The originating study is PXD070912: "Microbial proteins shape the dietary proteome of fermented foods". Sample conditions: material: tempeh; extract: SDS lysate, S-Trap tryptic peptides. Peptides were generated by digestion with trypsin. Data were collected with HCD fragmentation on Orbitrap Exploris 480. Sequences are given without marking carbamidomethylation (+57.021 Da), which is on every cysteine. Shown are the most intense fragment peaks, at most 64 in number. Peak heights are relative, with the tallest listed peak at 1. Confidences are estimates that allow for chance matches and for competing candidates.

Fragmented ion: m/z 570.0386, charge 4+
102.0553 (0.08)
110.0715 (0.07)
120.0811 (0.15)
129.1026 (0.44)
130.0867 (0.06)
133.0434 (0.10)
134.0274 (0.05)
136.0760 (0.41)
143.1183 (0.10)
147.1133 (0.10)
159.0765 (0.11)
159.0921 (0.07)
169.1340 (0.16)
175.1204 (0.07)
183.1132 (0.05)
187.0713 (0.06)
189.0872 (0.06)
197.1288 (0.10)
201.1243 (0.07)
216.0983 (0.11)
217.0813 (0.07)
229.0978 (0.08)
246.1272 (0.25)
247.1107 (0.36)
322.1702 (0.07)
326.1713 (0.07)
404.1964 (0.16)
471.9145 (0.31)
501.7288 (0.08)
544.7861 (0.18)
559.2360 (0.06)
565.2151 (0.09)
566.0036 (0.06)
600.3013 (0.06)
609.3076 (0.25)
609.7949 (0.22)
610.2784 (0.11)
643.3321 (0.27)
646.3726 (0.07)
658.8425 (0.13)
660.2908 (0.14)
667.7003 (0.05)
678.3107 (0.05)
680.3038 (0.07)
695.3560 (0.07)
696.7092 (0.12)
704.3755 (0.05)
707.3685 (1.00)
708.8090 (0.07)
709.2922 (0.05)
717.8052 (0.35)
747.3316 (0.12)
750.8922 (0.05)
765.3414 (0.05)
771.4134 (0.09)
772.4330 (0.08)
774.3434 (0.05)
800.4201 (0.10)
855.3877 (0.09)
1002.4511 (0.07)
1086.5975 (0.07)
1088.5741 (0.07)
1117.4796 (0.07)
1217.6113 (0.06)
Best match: SQADYISVPVEGPYKPAHYR
How sure: almost certain
Modified residues: none | Chemical formula: C104H153N27O31 | Calculated monoisotopic mass: 2276.1226 Da | Share of listed intensity explained: 49% | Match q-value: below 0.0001 | Measured neutral mass: 2276.125 Da | Order not fixed by the main ion series: S1-Q2, A3-I6, G12-K15, P16-Y19
Ions assigned: imm E 102.0553, imm H 110.0715, imm Y 136.0760, int AD-CO 159.0765, int VP-CO 169.1340, y(1) 175.1204, int IS-H2O 183.1132, int AD 187.0713, int VP 197.1288, int IS 201.1243, b(2) 216.0983, y(5) 2+ 322.1702, int PVE 326.1713, y(12) 3+ 471.9145, y(9) 2+ 544.7861, y(10)-H2O 2+ 600.3013, y(10) 2+ 609.3076, y(5) 643.3321, y(11) 2+ 658.8425, b(6) 678.3107, y(12) 2+ 707.3685, b(7)-H2O 747.3316, b(7) 765.3414, y(14) 2+ 800.4201, y(9) 1088.5741, y(10) 1217.6113